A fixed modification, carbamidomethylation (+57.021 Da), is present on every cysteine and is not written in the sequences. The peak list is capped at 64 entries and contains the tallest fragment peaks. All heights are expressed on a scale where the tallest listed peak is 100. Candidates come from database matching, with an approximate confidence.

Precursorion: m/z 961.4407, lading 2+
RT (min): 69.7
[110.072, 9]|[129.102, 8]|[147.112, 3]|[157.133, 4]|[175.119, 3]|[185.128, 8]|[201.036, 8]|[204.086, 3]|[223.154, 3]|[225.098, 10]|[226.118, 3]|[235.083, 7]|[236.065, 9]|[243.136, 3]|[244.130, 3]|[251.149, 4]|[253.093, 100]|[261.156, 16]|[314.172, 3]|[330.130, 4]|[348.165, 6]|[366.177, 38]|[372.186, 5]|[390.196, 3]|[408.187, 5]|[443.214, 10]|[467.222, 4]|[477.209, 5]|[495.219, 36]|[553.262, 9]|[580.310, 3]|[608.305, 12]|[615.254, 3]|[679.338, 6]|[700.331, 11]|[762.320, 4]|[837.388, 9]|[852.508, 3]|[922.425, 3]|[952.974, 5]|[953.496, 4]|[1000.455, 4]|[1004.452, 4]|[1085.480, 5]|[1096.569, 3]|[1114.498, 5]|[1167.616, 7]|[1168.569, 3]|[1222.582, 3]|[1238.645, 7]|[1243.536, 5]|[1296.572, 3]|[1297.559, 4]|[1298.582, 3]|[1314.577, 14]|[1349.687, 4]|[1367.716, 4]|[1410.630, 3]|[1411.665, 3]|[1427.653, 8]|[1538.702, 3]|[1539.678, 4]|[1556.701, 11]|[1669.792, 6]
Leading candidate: DHIEIAENYHFYENK (very high)
Elemental formula: C87H120N22O28
Precursor error: +1.4 ppm
Measured neutral mass: 1920.867 Da
Peak annotations: H immonium at 110.07 | y1-H2O at 129.10 | y1 at 147.11 | int HI-CO at 223.15 | a2 at 225.10 | b2-H2O at 235.08 | int IE at 243.14 | y2-NH3 at 244.13 | int HI at 251.15 | b2 at 253.09 | y2 at 261.16 | b3-H2O at 348.17 | b3 at 366.18 | y3-H2O at 372.19 | y3 at 390.20 | a4 at 467.22 | b4-H2O at 477.21 | b4 at 495.22 | y4 at 553.26 | a5 at 580.31 | b5 at 608.31 | b6 at 679.34 | y5 at 700.33 | y6 at 837.39 | b8 at 922.43 | y7 at 1000.46 | b9 at 1085.48 | y8 at 1114.50 | y9 at 1243.54 | y10-H2O at 1296.57 | y10-NH3 at 1297.56 | y10 at 1314.58 | y11-NH3 at 1410.63 | y11 at 1427.65 | y12-H2O at 1538.70 | y12-NH3 at 1539.68 | y12 at 1556.70 | y13 at 1669.79
Apparently also in the isolation window: IAEELQAAEDKVNHLNK (2+, m/z 961.50): b2 at 185.13 | b3 at 314.17 | b4 at 443.21 | y7 at 852.51 | y9 at 1096.57 | y10 at 1167.62 | y11 at 1238.65

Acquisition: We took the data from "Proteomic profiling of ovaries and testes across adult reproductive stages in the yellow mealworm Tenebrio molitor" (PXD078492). The sample originates from Tenebrio molitor. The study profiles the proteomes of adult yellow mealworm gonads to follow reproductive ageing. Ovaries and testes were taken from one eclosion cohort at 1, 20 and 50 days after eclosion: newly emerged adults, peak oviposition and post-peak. Experimental condition: material: ovary; time: 1 days post-eclosion. Peptides were produced with trypsin as the protease. Mass spectrometer Q Exactive HF, fragmentation HCD.